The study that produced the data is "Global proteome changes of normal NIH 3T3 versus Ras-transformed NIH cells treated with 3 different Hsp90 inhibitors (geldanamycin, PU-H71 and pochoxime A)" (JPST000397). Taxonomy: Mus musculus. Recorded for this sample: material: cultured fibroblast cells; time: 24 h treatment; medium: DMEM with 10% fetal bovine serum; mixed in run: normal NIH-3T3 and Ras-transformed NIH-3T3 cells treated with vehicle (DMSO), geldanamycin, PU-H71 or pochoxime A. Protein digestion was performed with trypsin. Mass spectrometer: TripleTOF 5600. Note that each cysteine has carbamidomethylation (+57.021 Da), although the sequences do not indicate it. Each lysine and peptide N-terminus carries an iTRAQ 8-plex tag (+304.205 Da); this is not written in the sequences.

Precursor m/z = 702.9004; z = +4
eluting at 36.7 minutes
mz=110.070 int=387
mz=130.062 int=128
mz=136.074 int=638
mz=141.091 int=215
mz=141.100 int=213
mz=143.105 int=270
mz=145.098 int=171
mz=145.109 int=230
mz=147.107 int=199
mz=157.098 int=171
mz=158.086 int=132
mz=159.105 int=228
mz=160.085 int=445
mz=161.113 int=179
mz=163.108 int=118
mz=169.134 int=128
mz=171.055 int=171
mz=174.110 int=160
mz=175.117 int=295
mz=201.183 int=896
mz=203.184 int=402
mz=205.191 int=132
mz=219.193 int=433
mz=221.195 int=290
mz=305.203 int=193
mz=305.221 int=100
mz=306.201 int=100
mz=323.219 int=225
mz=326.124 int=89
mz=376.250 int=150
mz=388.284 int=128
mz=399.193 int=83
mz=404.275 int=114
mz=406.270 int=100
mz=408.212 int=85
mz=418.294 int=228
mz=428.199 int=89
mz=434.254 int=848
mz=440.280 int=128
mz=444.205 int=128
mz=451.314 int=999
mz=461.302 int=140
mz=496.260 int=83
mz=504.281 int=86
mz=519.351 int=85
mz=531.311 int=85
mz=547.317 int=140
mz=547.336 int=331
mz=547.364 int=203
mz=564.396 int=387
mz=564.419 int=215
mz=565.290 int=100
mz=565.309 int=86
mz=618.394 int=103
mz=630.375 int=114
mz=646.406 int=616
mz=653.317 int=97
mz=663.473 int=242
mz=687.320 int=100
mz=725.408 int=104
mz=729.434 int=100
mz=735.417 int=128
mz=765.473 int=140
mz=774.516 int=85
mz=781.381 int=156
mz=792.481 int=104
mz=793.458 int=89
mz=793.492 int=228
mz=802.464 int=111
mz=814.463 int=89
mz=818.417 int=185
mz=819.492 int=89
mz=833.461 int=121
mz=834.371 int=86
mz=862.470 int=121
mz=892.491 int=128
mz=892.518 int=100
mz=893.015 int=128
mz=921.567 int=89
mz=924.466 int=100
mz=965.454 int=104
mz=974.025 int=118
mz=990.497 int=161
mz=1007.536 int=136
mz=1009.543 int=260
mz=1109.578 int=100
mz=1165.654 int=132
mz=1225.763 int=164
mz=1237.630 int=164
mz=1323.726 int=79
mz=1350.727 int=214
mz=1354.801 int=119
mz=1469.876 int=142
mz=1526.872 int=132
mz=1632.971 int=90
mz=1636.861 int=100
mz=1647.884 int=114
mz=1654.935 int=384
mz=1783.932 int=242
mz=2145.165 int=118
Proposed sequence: ELVFKEDGQEYAQVIK, almost certain, 99%
Intensity explained: 30%
Peak identities: 451.314 = y1+, 564.396 = y2+, 663.473 = y3+, 434.254 = b1+, 547.336 = b2+, 646.406 = b3+, 1225.763 = b5+, 1354.801 = b6+, 735.417 = b7++, 1526.872 = b8+, 1654.935 = b9+, 892.491 = b10++, 974.025 = b11++, 1009.543 = b12++, 774.516 = y4-NH3+, 2145.165 = y13-H2O+, 519.351 = a2+, 136.074 = imm(Y)